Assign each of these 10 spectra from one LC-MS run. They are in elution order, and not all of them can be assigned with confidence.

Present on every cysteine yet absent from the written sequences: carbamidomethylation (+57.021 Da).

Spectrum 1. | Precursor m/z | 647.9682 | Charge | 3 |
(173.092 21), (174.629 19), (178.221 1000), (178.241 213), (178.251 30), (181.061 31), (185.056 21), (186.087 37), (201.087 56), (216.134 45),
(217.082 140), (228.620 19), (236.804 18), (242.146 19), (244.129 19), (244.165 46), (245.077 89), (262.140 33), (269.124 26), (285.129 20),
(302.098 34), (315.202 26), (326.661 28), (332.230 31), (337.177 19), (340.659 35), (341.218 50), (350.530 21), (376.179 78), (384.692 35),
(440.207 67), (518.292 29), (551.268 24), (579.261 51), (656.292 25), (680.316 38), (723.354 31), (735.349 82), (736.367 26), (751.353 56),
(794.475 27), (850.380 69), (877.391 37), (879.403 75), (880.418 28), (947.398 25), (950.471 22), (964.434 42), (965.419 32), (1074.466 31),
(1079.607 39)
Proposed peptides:
* ERHQEAQVNN[+0.9840]GVSTEDK: fair
Neutral mass: 1940.883 Da
Fragment ions:
(173.092 21) [n/a], (174.629 19) [n/a], (178.221 1000) [n/a], (178.241 213) [n/a], (178.251 30) [n/a], (181.061 31) [n/a], (185.056 21) [n/a], (186.087 37) [n/a], (201.087 56) [n/a], (216.134 45) [n/a],
(217.082 140) [n/a], (228.620 19) [n/a], (236.804 18) [n/a], (242.146 19) [n/a], (244.129 19) [y(2)-H2O], (244.165 46) [n/a], (245.077 89) [n/a], (262.140 33) [y(2)], (269.124 26) [b(2)-NH3], (285.129 20) [n/a],
(302.098 34) [n/a], (315.202 26) [n/a], (326.661 28) [n/a], (332.230 31) [n/a], (337.177 19) [n/a], (340.659 35) [b(5) 2+], (341.218 50) [n/a], (350.530 21) [n/a], (376.179 78) [b(6) 2+], (384.692 35) [n/a],
(440.207 67) [b(7) 2+], (518.292 29) [n/a], (551.268 24) [b(4)], (579.261 51) [y(5)], (656.292 25) [n/a], (680.316 38) [b(5)], (723.354 31) [a(6)], (735.349 82) [y(7)], (736.367 26) [n/a], (751.353 56) [b(6)],
(794.475 27) [n/a], (850.380 69) [y(8)], (877.391 37) [n/a], (879.403 75) [b(7)], (880.418 28) [n/a], (947.398 25) [y(9)-NH3], (950.471 22) [n/a], (964.434 42) [n/a], (965.419 32) [n/a], (1074.466 31) [n/a],
(1079.607 39) [n/a]

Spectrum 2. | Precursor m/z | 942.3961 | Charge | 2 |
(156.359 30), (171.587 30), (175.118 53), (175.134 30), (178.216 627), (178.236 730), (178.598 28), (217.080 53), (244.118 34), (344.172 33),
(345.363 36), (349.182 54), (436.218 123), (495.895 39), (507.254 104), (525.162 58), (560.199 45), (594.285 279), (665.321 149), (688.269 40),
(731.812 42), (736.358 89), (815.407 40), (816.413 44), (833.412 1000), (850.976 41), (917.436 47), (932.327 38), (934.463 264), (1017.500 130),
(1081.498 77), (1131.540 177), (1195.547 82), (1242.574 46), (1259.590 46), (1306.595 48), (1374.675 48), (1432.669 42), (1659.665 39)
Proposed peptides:
* TDNGGDQNM[+15.9949]TPAASASSSR as its M+1 isotope: firm
Monoisotopic mass: 1881.7759 Da; Neutral mass: 1882.778 Da (M+1 peak); Order not shown by the fragments: T1-D2, N3-D6
Fragment ions:
(156.359 30) [n/a], (171.587 30) [n/a], (175.118 53) [y(1)], (175.134 30) [n/a], (178.216 627) [n/a], (178.236 730) [n/a], (178.598 28) [n/a], (217.080 53) [b(2)], (244.118 34) [n/a], (344.172 33) [n/a],
(345.363 36) [n/a], (349.182 54) [y(3)], (436.218 123) [y(4)], (495.895 39) [n/a], (507.254 104) [y(5)], (525.162 58) [n/a], (560.199 45) [b(6)], (594.285 279) [y(6)], (665.321 149) [y(7)], (688.269 40) [n/a],
(731.812 42) [n/a], (736.358 89) [y(8)], (815.407 40) [y(9)-H2O], (816.413 44) [y(9)-H2O 13C], (833.412 1000) [y(9)], (850.976 41) [n/a], (917.436 47) [y(10)-NH3], (932.327 38) [n/a], (934.463 264) [y(10)], (1017.500 130) [y(11)-CH4SO],
(1081.498 77) [y(11)], (1131.540 177) [y(12)-CH4SO], (1195.547 82) [y(12)], (1242.574 46) [n/a], (1259.590 46) [n/a], (1306.595 48) [n/a], (1374.675 48) [n/a], (1432.669 42) [n/a], (1659.665 39) [n/a]

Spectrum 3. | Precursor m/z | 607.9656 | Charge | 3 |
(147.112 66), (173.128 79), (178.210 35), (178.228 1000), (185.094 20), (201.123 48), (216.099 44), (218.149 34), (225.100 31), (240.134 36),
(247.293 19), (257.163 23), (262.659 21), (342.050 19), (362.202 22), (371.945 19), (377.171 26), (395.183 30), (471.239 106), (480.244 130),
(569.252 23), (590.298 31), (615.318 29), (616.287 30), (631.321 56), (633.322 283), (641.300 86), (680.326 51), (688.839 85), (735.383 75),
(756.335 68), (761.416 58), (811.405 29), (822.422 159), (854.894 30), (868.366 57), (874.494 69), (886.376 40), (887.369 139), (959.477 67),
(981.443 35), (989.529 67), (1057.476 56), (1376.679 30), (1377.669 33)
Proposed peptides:
* LSGSTN[+0.9840]GSQDLKPSSSQK: good
Monoisotopic mass: 1820.8752 Da; Neutral mass: 1820.875 Da; Order not shown by the fragments: G3-T5, G7-Q9, P13-S15, S16-Q17
Fragment ions:
(147.112 66) [y(1)], (173.128 79) [a(2)], (178.210 35) [n/a], (178.228 1000) [n/a], (185.094 20) [n/a], (201.123 48) [b(2)], (216.099 44) [n/a], (218.149 34) [n/a], (225.100 31) [n/a], (240.134 36) [b(3)-H2O],
(247.293 19) [n/a], (257.163 23) [n/a], (262.659 21) [n/a], (342.050 19) [n/a], (362.202 22) [y(3)], (371.945 19) [n/a], (377.171 26) [n/a], (395.183 30) [n/a], (471.239 106) [n/a], (480.244 130) [n/a],
(569.252 23) [n/a], (590.298 31) [n/a], (615.318 29) [y(6)-H2O], (616.287 30) [y(6)-NH3], (631.321 56) [y(12) 2+], (633.322 283) [y(6)], (641.300 86) [n/a], (680.326 51) [y(13)-NH3 2+], (688.839 85) [y(13) 2+], (735.383 75) [n/a],
(756.335 68) [n/a], (761.416 58) [y(7)], (811.405 29) [n/a], (822.422 159) [n/a], (854.894 30) [y(17) 2+], (868.366 57) [n/a], (874.494 69) [y(8)], (886.376 40) [n/a], (887.369 139) [n/a], (959.477 67) [n/a],
(981.443 35) [n/a], (989.529 67) [y(9)], (1057.476 56) [n/a], (1376.679 30) [y(13)], (1377.669 33) [n/a]

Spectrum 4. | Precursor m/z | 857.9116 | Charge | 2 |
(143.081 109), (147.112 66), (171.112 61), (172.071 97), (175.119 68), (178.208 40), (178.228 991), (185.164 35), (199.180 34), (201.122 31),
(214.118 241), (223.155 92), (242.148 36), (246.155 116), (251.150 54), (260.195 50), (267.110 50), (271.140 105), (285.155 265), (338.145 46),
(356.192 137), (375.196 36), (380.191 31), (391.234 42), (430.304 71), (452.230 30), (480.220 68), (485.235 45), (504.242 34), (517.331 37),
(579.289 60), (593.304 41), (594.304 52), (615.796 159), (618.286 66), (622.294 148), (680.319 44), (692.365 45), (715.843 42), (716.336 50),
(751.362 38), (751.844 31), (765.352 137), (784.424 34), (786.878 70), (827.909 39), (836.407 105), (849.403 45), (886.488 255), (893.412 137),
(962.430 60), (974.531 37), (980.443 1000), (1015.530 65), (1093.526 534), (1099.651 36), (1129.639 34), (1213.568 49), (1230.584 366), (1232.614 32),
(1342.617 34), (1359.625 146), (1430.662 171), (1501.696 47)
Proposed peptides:
* [+43.0058]-VAAAEHISQFNEEAR: good
Monoisotopic mass: 1713.8071 Da; Neutral mass: 1713.809 Da; Order not shown by the fragments: none
Fragment ions:
(143.081 109) [b(1)], (147.112 66) [n/a], (171.112 61) [n/a], (172.071 97) [n/a], (175.119 68) [y(1)], (178.208 40) [n/a], (178.228 991) [n/a], (185.164 35) [n/a], (199.180 34) [n/a], (201.122 31) [int IS],
(214.118 241) [b(2)], (223.155 92) [int HI-CO], (242.148 36) [n/a], (246.155 116) [y(2)], (251.150 54) [int HI], (260.195 50) [n/a], (267.110 50) [int EH], (271.140 105) [n/a], (285.155 265) [b(3)], (338.145 46) [int AEH],
(356.192 137) [b(4)], (375.196 36) [y(3)], (380.191 31) [int EHI], (391.234 42) [n/a], (430.304 71) [n/a], (452.230 30) [n/a], (480.220 68) [n/a], (485.235 45) [b(5)], (504.242 34) [y(4)], (517.331 37) [n/a],
(579.289 60) [n/a], (593.304 41) [n/a], (594.304 52) [n/a], (615.796 159) [y(10) 2+], (618.286 66) [y(5)], (622.294 148) [b(6)], (680.319 44) [y(11) 2+], (692.365 45) [n/a], (715.843 42) [y(12) 2+], (716.336 50) [n/a],
(751.362 38) [y(13) 2+], (751.844 31) [n/a], (765.352 137) [y(6)], (784.424 34) [n/a], (786.878 70) [y(14) 2+], (827.909 39) [n/a], (836.407 105) [n/a], (849.403 45) [prec-NH3 2+], (886.488 255) [n/a], (893.412 137) [y(7)],
(962.430 60) [y(8)-H2O], (974.531 37) [n/a], (980.443 1000) [y(8)], (1015.530 65) [n/a], (1093.526 534) [y(9)], (1099.651 36) [n/a], (1129.639 34) [n/a], (1213.568 49) [y(10)-NH3], (1230.584 366) [y(10)], (1232.614 32) [n/a],
(1342.617 34) [n/a], (1359.625 146) [y(11)], (1430.662 171) [y(12)], (1501.696 47) [y(13)]

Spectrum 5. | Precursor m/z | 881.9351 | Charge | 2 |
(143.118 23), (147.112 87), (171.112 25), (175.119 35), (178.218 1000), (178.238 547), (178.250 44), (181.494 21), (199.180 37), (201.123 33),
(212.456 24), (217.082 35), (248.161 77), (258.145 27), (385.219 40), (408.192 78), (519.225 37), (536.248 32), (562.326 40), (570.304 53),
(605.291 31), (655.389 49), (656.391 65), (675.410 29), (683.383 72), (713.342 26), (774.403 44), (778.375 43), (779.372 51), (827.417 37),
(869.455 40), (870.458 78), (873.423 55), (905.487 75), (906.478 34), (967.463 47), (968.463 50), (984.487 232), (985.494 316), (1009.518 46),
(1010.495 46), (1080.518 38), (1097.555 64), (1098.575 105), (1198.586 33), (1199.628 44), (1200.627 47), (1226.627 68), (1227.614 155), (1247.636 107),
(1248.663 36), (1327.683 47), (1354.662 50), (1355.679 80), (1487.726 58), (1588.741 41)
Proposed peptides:
* RVEANIWDLEQCTK as its M+1 isotope: firm
Monoisotopic mass: 1760.8516 Da; Neutral mass: 1761.856 Da (M+1 peak); Order not shown by the fragments: R1-E3, A4-N5
Fragment ions:
(143.118 23) [n/a], (147.112 87) [y(1)], (171.112 25) [n/a], (175.119 35) [n/a], (178.218 1000) [n/a], (178.238 547) [n/a], (178.250 44) [n/a], (181.494 21) [n/a], (199.180 37) [n/a], (201.123 33) [n/a],
(212.456 24) [n/a], (217.082 35) [n/a], (248.161 77) [y(2)], (258.145 27) [n/a], (385.219 40) [b(3)], (408.192 78) [y(3)], (519.225 37) [y(4)-NH3], (536.248 32) [y(4)], (562.326 40) [n/a], (570.304 53) [b(5)],
(605.291 31) [b(10)-NH3 2+], (655.389 49) [a(6)], (656.391 65) [a(6) 13C], (675.410 29) [n/a], (683.383 72) [b(6)], (713.342 26) [n/a], (774.403 44) [n/a], (778.375 43) [y(6)], (779.372 51) [y(6) 13C], (827.417 37) [n/a],
(869.455 40) [b(7)], (870.458 78) [b(7) 13C], (873.423 55) [n/a], (905.487 75) [n/a], (906.478 34) [n/a], (967.463 47) [b(8)-NH3], (968.463 50) [b(8)-NH3 13C], (984.487 232) [b(8)], (985.494 316) [b(8) 13C], (1009.518 46) [n/a],
(1010.495 46) [n/a], (1080.518 38) [n/a], (1097.555 64) [b(9)], (1098.575 105) [n/a], (1198.586 33) [n/a], (1199.628 44) [n/a], (1200.627 47) [n/a], (1226.627 68) [b(10)], (1227.614 155) [n/a], (1247.636 107) [n/a],
(1248.663 36) [n/a], (1327.683 47) [n/a], (1354.662 50) [b(11)], (1355.679 80) [n/a], (1487.726 58) [n/a], (1588.741 41) [y(13)-NH3]

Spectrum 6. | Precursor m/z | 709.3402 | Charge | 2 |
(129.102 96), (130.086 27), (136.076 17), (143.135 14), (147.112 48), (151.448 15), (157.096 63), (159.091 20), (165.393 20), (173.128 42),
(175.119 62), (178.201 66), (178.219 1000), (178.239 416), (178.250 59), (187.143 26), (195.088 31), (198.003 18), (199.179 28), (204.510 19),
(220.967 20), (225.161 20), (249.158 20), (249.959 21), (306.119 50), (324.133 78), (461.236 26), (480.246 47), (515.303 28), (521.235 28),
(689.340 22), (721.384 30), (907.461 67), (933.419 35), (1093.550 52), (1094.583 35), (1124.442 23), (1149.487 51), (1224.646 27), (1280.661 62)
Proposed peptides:
* EGHWWLQFGEK as its M+1 isotope: good
Monoisotopic mass: 1415.6622 Da; Neutral mass: 1416.666 Da (M+1 peak); Order not shown by the fragments: E1-H3, L6-Q7, F8-E10
Fragment ions:
(129.102 96) [y(1)-H2O], (130.086 27) [y(1)-NH3], (136.076 17) [n/a], (143.135 14) [n/a], (147.112 48) [y(1)], (151.448 15) [n/a], (157.096 63) [n/a], (159.091 20) [imm(W)], (165.393 20) [n/a], (173.128 42) [n/a],
(175.119 62) [n/a], (178.201 66) [n/a], (178.219 1000) [n/a], (178.239 416) [n/a], (178.250 59) [n/a], (187.143 26) [n/a], (195.088 31) [n/a], (198.003 18) [n/a], (199.179 28) [n/a], (204.510 19) [n/a],
(220.967 20) [n/a], (225.161 20) [n/a], (249.158 20) [n/a], (249.959 21) [n/a], (306.119 50) [b(3)-H2O], (324.133 78) [b(3)], (461.236 26) [n/a], (480.246 47) [y(4)], (515.303 28) [n/a], (521.235 28) [n/a],
(689.340 22) [n/a], (721.384 30) [y(6)], (907.461 67) [y(7)], (933.419 35) [n/a], (1093.550 52) [y(8)], (1094.583 35) [n/a], (1124.442 23) [n/a], (1149.487 51) [n/a], (1224.646 27) [n/a], (1280.661 62) [n/a]

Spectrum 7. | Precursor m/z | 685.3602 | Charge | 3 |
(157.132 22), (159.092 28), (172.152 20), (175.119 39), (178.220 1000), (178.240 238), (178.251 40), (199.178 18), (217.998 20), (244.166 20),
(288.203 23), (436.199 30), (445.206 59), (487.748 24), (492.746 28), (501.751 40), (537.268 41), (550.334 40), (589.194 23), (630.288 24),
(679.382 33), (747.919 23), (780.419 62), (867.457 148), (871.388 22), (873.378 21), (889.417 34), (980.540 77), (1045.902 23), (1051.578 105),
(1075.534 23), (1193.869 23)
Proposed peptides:
* GHGHWINSLALSTEYVLR as its M+1 isotope: firm
Monoisotopic mass: 2052.0541 Da; Neutral mass: 2053.059 Da (M+1 peak); Order not shown by the fragments: G1-S8, Y15-V16
Fragment ions:
(157.132 22) [n/a], (159.092 28) [imm(W)], (172.152 20) [n/a], (175.119 39) [y(1)], (178.220 1000) [n/a], (178.240 238) [n/a], (178.251 40) [n/a], (199.178 18) [n/a], (217.998 20) [n/a], (244.166 20) [n/a],
(288.203 23) [y(2)], (436.199 30) [b(8)-H2O 2+], (445.206 59) [b(8) 2+], (487.748 24) [n/a], (492.746 28) [b(9)-H2O 2+], (501.751 40) [b(9) 2+], (537.268 41) [b(10) 2+], (550.334 40) [y(4)], (589.194 23) [n/a], (630.288 24) [n/a],
(679.382 33) [y(5)], (747.919 23) [n/a], (780.419 62) [y(6)], (867.457 148) [y(7)], (871.388 22) [b(8)-H2O], (873.378 21) [n/a], (889.417 34) [n/a], (980.540 77) [y(8)], (1045.902 23) [n/a], (1051.578 105) [y(9)],
(1075.534 23) [n/a], (1193.869 23) [n/a]

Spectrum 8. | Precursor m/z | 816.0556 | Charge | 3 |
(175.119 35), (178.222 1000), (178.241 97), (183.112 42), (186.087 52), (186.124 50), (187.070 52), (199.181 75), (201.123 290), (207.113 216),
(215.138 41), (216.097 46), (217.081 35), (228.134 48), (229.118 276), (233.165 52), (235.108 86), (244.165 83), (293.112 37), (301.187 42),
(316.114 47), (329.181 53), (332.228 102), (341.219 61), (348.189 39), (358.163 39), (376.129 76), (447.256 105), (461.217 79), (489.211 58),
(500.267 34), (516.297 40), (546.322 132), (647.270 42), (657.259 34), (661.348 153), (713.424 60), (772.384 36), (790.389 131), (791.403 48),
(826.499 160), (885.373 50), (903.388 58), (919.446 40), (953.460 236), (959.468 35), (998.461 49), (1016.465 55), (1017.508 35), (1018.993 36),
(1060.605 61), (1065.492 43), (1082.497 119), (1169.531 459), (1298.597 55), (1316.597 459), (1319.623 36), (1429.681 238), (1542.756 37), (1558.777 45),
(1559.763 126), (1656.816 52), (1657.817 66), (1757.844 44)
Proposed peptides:
* VEEGLCTGGIIFSEYEDVDGKK as its M+1 isotope: firm
Monoisotopic mass: 2444.1417 Da; Neutral mass: 2445.145 Da (M+1 peak); Order not shown by the fragments: V1-E2, G4-C6, G20-K22
Fragment ions:
(175.119 35) [n/a], (178.222 1000) [n/a], (178.241 97) [n/a], (183.112 42) [n/a], (186.087 52) [n/a], (186.124 50) [int GK], (187.070 52) [int EG], (199.181 75) [n/a], (201.123 290) [a(2)], (207.113 216) [int FS-CO],
(215.138 41) [n/a], (216.097 46) [int TGG], (217.081 35) [int SE], (228.134 48) [int GGI], (229.118 276) [b(2)], (233.165 52) [n/a], (235.108 86) [int FS], (244.165 83) [n/a], (293.112 37) [int EY], (301.187 42) [n/a],
(316.114 47) [int EEG], (329.181 53) [int TGGI], (332.228 102) [y(3)], (341.219 61) [int GGII], (348.189 39) [int IFS], (358.163 39) [b(3)], (376.129 76) [int CTGG], (447.256 105) [y(4)], (461.217 79) [n/a], (489.211 58) [n/a],
(500.267 34) [n/a], (516.297 40) [n/a], (546.322 132) [y(5)], (647.270 42) [n/a], (657.259 34) [n/a], (661.348 153) [y(6)], (713.424 60) [n/a], (772.384 36) [y(7)-H2O], (790.389 131) [y(7)], (791.403 48) [y(14)-H2O 2+],
(826.499 160) [n/a], (885.373 50) [b(9)-H2O], (903.388 58) [b(9)], (919.446 40) [n/a], (953.460 236) [y(8)], (959.468 35) [n/a], (998.461 49) [b(10)-H2O], (1016.465 55) [b(10)], (1017.508 35) [n/a], (1018.993 36) [n/a],
(1060.605 61) [n/a], (1065.492 43) [n/a], (1082.497 119) [y(9)], (1169.531 459) [y(10)], (1298.597 55) [y(11)-H2O], (1316.597 459) [y(11)], (1319.623 36) [n/a], (1429.681 238) [y(12)], (1542.756 37) [y(13)], (1558.777 45) [n/a],
(1559.763 126) [n/a], (1656.816 52) [y(15)], (1657.817 66) [y(15) 13C], (1757.844 44) [y(16)]

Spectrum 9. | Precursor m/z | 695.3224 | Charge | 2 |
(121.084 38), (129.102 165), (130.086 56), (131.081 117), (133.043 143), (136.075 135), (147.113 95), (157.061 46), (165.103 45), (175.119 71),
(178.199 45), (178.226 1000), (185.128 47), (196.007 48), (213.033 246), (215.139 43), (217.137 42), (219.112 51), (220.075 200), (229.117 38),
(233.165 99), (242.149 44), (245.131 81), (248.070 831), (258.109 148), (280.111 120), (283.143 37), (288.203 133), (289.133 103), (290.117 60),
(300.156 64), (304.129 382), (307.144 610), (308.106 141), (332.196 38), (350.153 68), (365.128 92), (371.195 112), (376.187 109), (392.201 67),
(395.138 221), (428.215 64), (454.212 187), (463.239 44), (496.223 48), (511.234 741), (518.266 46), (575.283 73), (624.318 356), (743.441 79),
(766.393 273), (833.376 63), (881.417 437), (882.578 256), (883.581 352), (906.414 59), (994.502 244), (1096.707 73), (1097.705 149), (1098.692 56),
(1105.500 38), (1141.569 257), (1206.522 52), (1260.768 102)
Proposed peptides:
* SCFLDAAIGFCK as its M+1 isotope: firm
Monoisotopic mass: 1387.6264 Da; Neutral mass: 1388.630 Da (M+1 peak); Order not shown by the fragments: S1-C2
Fragment ions:
(121.084 38) [n/a], (129.102 165) [y(1)-H2O], (130.086 56) [y(1)-NH3], (131.081 117) [n/a], (133.043 143) [imm(C(cam))], (136.075 135) [n/a], (147.113 95) [y(1)], (157.061 46) [n/a], (165.103 45) [n/a], (175.119 71) [n/a],
(178.199 45) [n/a], (178.226 1000) [n/a], (185.128 47) [int AI], (196.007 48) [n/a], (213.033 246) [n/a], (215.139 43) [n/a], (217.137 42) [n/a], (219.112 51) [n/a], (220.075 200) [a(2)], (229.117 38) [int LD],
(233.165 99) [n/a], (242.149 44) [int AIG], (245.131 81) [n/a], (248.070 831) [b(2)], (258.109 148) [int DAA], (280.111 120) [int CF-CO], (283.143 37) [n/a], (288.203 133) [n/a], (289.133 103) [y(2)-H2O], (290.117 60) [y(2)-NH3],
(300.156 64) [int LDA], (304.129 382) [n/a], (307.144 610) [y(2)], (308.106 141) [int CF], (332.196 38) [n/a], (350.153 68) [n/a], (365.128 92) [int GFC], (371.195 112) [int LDAA], (376.187 109) [int FLD], (392.201 67) [n/a],
(395.138 221) [b(3)], (428.215 64) [n/a], (454.212 187) [y(3)], (463.239 44) [n/a], (496.223 48) [n/a], (511.234 741) [y(4)], (518.266 46) [n/a], (575.283 73) [n/a], (624.318 356) [y(5)], (743.441 79) [n/a],
(766.393 273) [y(7)], (833.376 63) [n/a], (881.417 437) [y(8)], (882.578 256) [n/a], (883.581 352) [n/a], (906.414 59) [n/a], (994.502 244) [y(9)], (1096.707 73) [n/a], (1097.705 149) [n/a], (1098.692 56) [n/a],
(1105.500 38) [n/a], (1141.569 257) [y(10)], (1206.522 52) [n/a], (1260.768 102) [n/a]

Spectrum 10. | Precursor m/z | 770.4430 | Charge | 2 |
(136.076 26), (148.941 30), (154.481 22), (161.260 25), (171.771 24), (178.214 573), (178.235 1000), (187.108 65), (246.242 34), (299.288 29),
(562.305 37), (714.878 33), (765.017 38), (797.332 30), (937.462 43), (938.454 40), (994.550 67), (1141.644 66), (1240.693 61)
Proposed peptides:
* GKPVSVDTPLFVIAP: good
Monoisotopic mass: 1538.8708 Da; Neutral mass: 1538.871 Da; Order not shown by the fragments: G1-L10, A14-P15
Fragment ions:
(136.076 26) [n/a], (148.941 30) [n/a], (154.481 22) [n/a], (161.260 25) [n/a], (171.771 24) [n/a], (178.214 573) [n/a], (178.235 1000) [n/a], (187.108 65) [y(2)], (246.242 34) [n/a], (299.288 29) [n/a],
(562.305 37) [b(11)-H2O 2+], (714.878 33) [n/a], (765.017 38) [n/a], (797.332 30) [n/a], (937.462 43) [n/a], (938.454 40) [n/a], (994.550 67) [b(10)], (1141.644 66) [b(11)], (1240.693 61) [b(12)]

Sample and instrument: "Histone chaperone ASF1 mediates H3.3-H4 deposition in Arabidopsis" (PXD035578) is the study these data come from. Sample source (organism): Arabidopsis thaliana. The study asks whether the Arabidopsis histone chaperone ASF1 works with the HIRA (H3.3) or CAF-1 (H3.1) deposition pathway. Immunoprecipitation-mass spectrometry of tagged ASF1A and ASF1B from inflorescences identified interacting proteins, alongside genetic, chromatin and transcriptomic analyses of asf1 mutants. Co-immunoprecipitation of epitope-tagged ASF1 from young inflorescences; urea digestion with Lys-C and trypsin; C18 desalting; 140 min nano-LC gradient on an in-house ReproSil C18 column; Orbitrap Fusion/Lumos MS/MS. The protease used was trypsin. Fragmentation by HCD.